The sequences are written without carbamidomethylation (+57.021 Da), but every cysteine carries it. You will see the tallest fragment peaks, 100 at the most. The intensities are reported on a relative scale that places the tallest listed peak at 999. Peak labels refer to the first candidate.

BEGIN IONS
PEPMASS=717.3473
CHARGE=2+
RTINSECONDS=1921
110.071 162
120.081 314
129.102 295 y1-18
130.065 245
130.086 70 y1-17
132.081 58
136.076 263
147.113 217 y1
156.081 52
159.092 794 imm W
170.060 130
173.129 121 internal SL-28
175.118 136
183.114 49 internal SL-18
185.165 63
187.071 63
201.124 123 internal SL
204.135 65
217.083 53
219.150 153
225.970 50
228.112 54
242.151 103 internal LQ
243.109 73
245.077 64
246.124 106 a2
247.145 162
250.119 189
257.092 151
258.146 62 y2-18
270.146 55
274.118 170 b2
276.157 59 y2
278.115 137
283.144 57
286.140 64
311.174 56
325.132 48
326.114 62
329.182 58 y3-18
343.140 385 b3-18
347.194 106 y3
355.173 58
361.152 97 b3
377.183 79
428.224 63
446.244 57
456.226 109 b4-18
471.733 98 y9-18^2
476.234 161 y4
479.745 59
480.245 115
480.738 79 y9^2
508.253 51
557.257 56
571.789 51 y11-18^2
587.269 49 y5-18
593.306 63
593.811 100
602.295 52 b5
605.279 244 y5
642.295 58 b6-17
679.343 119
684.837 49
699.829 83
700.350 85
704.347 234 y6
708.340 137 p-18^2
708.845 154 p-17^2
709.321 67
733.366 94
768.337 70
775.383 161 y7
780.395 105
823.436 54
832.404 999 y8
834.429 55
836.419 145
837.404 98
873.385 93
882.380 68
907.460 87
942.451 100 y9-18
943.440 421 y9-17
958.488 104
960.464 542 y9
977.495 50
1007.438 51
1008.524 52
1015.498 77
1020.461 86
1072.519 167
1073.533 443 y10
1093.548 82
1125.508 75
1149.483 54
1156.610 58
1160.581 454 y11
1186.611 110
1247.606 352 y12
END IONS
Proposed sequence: WSSLQGAVEEAEK
ID confidence: almost certain, 99%
Not ruled out: nothing close
PTMs: none; Chemical formula: C62H96N16O23; Matched intensity: 57%; Bonds covered: 12 of 12; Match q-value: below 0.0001; Order taken from the database: none

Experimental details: Species of origin: Scophthalmus maximus. Cleavage enzyme: trypsin. The instrument was Q Exactive HF, and the fragmentation method was HCD.